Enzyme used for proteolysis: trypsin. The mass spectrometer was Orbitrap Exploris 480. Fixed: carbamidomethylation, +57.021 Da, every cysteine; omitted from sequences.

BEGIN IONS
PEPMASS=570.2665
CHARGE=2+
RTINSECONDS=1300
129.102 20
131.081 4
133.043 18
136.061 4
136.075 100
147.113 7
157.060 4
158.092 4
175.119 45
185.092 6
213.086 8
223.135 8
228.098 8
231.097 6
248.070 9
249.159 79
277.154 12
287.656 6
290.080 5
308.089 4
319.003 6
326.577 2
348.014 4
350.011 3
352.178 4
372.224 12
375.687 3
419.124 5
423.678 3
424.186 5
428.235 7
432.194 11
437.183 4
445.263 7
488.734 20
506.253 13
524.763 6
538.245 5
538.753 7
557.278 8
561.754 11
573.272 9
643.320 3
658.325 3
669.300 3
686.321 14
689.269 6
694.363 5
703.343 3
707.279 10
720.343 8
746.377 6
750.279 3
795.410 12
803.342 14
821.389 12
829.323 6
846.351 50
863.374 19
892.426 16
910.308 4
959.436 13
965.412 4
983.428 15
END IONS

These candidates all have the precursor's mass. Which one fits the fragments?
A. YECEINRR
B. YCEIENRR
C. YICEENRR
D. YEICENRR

C = YICEENRR. Per candidate, the matched b and y ions number 4 for A, 5 for B, 11 for C and 5 for D.

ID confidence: confident
Fragment annotation: 133.043 imm C(cam) | 136.075 imm Y | 158.092 y1-NH3 | 175.119 y1 | 249.159 a2 | 277.154 b2 | 287.656 y4++ | 290.080 internal CE | 352.178 y5++ | 419.124 internal CEE | 423.678 y6-NH3++ | 428.235 y3-NH3 | 432.194 y6++ | 437.183 b3 | 445.263 y3 | 488.734 y7++ | 557.278 y4-NH3 | 561.754 parent-NH3++ | 686.321 y5-NH3 | 703.343 y5 | 846.351 y6-NH3 | 863.374 y6 | 959.436 y7-NH3 | 965.412 b7